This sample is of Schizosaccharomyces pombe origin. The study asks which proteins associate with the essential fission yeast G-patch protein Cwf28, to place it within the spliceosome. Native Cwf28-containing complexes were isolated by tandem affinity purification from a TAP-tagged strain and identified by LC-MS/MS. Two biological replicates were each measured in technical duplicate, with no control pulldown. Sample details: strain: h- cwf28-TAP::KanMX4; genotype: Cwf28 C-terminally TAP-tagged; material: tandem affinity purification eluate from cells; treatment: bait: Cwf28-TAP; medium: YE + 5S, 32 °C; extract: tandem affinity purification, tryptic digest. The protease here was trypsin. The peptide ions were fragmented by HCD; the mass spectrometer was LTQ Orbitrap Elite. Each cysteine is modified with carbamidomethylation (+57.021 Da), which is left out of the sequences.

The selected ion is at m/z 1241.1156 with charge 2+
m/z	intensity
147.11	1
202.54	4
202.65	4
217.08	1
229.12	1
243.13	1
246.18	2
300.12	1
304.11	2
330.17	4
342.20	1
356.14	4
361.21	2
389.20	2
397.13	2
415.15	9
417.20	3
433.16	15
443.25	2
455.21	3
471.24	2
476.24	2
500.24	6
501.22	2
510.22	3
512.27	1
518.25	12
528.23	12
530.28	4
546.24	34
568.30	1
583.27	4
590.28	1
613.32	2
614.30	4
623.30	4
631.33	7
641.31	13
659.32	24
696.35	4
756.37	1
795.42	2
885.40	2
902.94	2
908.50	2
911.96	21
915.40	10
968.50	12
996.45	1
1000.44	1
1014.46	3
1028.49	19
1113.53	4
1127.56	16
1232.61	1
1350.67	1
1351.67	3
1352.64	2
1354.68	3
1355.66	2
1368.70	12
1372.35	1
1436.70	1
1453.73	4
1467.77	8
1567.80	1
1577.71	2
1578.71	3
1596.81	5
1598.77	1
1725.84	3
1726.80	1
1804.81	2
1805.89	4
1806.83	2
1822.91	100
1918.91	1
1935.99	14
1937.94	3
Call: ESTDILPEEVQLVLN[Ammonia-loss]DLNDDVK
P(correct): 65%
Alternative assignments: another sequence or form - 35%
Precursor neutral mass: 2480.217 Da
Assigned peaks: 1822.91 is y16 | 546.24 is b5 | 659.32 is b6 | 911.96 is y16^2 | 1028.49 is y9 | 1127.56 is y10 | 433.16 is b4 | 1935.99 is y17 | 641.31 is b6-H2O | 968.50 is y17^2 | 528.23 is b5-H2O | 1368.70 is y12 | 518.25 is a5 | 915.40 is y8 | 415.15 is b4-H2O | 1467.77 is y13 | 631.33 is a6 | 1596.81 is y14 | 696.35 is internal PEEVQL | 1113.53 is b10 | 330.17 is internal TDI | 1805.89 is y16-NH3 | 1453.73 is b13 | 583.27 is internal PEEVQ | 356.14 is internal PEE | 1354.68 is b12 | 1725.84 is y15 | 417.20 is internal STDI | 1014.46 is b9 | 1351.67 is y12-NH3 | 455.21 is internal PEEV | 443.25 is internal TDIL | 304.11 is internal STD | 246.18 is y2 | 361.21 is y3 | 476.24 is y4 | 147.11 is y1 | 229.12 is internal DI | 300.12 is b3-H2O | 342.20 is internal DIL | 217.08 is b2 | 996.45 is b9-H2O | 590.28 is y5 | 1232.61 is p-NH3^2 | 1436.70 is b13-NH3